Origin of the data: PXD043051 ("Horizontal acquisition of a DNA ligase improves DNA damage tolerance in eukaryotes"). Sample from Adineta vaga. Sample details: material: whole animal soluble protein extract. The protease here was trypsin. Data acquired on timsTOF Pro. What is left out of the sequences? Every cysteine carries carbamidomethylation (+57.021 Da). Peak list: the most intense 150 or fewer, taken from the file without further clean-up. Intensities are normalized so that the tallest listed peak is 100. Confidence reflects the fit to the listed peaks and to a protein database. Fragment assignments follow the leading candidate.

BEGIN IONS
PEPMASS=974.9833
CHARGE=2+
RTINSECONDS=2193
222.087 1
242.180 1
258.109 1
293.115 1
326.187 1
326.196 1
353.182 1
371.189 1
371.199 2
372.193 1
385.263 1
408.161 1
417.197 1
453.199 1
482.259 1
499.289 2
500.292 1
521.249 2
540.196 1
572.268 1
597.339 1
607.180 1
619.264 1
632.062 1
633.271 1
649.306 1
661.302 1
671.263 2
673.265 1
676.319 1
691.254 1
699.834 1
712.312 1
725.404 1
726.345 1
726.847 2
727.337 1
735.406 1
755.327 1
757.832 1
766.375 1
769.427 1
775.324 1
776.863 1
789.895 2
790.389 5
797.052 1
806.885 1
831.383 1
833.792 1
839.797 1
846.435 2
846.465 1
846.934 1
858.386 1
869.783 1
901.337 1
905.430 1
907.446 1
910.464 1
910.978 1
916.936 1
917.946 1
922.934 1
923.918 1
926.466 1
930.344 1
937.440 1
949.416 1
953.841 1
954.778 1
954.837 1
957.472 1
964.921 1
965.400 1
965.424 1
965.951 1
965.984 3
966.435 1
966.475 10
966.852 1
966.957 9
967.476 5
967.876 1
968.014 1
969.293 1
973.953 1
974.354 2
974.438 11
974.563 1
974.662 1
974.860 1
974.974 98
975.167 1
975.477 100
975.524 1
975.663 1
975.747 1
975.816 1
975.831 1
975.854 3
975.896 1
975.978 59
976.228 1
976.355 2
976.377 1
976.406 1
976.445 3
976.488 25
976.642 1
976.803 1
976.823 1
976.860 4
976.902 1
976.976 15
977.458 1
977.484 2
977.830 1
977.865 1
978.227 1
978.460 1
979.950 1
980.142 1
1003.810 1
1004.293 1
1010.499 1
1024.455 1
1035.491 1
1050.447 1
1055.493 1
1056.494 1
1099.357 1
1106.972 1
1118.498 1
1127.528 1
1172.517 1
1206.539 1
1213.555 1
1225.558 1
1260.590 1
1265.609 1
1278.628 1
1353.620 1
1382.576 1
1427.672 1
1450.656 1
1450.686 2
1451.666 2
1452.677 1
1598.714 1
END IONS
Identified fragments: b2+ (258.109); b3-H2O+ (353.182); b3+ (371.189); y3-NH3+ (417.197); b4-NH3+ (482.259); b4+ (499.289); b4+ iso1 (500.292); y4+ (521.249); y5+ (649.306); y13++ (789.895); y14++ (846.435); y14++ iso1 (846.934); y7-H2O+ (907.446); y15++ (910.464); prec-H2O++ (965.984); prec-NH3++ (966.475); prec++ (974.974); prec++ iso1 (975.477); y10+ (1225.558); y11+ (1353.620); y12+ (1450.686)
Possible identities:
1) EQLKPQGNEYLQSVCR | 0.99
Mods: only the fixed ones | Molecular formula: C82H133N25O28S | Calculated mass: 1947.9473 Da | Matched intensity: 50% | Cleavages seen: 8 of 15 | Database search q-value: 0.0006 | Order not shown by the fragments: G7-L11, S13-R16